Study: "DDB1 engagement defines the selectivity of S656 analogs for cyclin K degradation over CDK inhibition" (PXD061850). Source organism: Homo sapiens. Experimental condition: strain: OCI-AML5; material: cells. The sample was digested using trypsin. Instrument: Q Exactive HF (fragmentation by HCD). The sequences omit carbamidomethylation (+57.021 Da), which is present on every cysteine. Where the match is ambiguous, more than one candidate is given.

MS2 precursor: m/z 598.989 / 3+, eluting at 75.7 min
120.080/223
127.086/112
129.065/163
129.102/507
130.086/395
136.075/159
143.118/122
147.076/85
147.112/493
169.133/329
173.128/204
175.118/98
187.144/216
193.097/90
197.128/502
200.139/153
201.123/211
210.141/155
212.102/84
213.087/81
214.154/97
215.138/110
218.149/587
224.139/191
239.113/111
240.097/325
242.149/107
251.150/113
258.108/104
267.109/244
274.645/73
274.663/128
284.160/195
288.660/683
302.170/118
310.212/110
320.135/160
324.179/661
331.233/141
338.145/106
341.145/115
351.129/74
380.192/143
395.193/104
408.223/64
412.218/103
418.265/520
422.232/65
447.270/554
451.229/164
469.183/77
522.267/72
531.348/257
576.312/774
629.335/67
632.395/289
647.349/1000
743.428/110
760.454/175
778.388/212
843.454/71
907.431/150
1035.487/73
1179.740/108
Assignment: (+26)-VAIHEAMEQQTISIAK (90%)
Calculated monoisotopic mass: 1793.9346 Da | Cleavages seen: 14 of 15 | From protein: DNA replication licensing factor MCM5 (MCM5, P33992) | Protein positions: 456-471 | Taxon: Homo sapiens | Order not shown by the fragments: V1-A2
Fragment assignments:
120.080/223 <?>
127.086/112 <?>
129.065/163 <?>
129.102/507 <y1-H2O>
130.086/395 <y1-NH3>
136.075/159 <?>
143.118/122 <?>
147.076/85 <?>
147.112/493 <y1>
169.133/329 <a2>
173.128/204 <?>
175.118/98 <?>
187.144/216 <int(TI-CO)>
193.097/90 <?>
197.128/502 <b2>
200.139/153 <y2-H2O>
201.123/211 <y2-NH3>
210.141/155 <?>
212.102/84 <?>
213.087/81 <?>
214.154/97 <?>
215.138/110 <int(TI)>
218.149/587 <y2>
224.139/191 <b4(2+)>
239.113/111 <int(HE-CO)>
240.097/325 <int(EQ-H2O)>
242.149/107 <?>
251.150/113 <int(IH)>
258.108/104 <int(EQ)>
267.109/244 <int(HE)>
274.645/73 <?>
274.663/128 <?>
284.160/195 <int(TIS-H2O)>
288.660/683 <b5(2+)>
302.170/118 <int(TIS)>
310.212/110 <b3>
320.135/160 <int(HEA-H2O)>
324.179/661 <b6(2+)>
331.233/141 <y3>
338.145/106 <int(HEA)>
341.145/115 <?>
351.129/74 <?>
380.192/143 <int(IHE)>
395.193/104 <?>
408.223/64 <?>
412.218/103 <?>
418.265/520 <y4>
422.232/65 <?>
447.270/554 <b4>
451.229/164 <int(AIHE)>
469.183/77 <int(HEAM)>
522.267/72 <?>
531.348/257 <y5>
576.312/774 <b5>
629.335/67 <b6-H2O>
632.395/289 <y6>
647.349/1000 <b6>
743.428/110 <y7-NH3>
760.454/175 <y7>
778.388/212 <b7>
843.454/71 <?>
907.431/150 <b8>
1035.487/73 <b9>
1179.740/108 <?>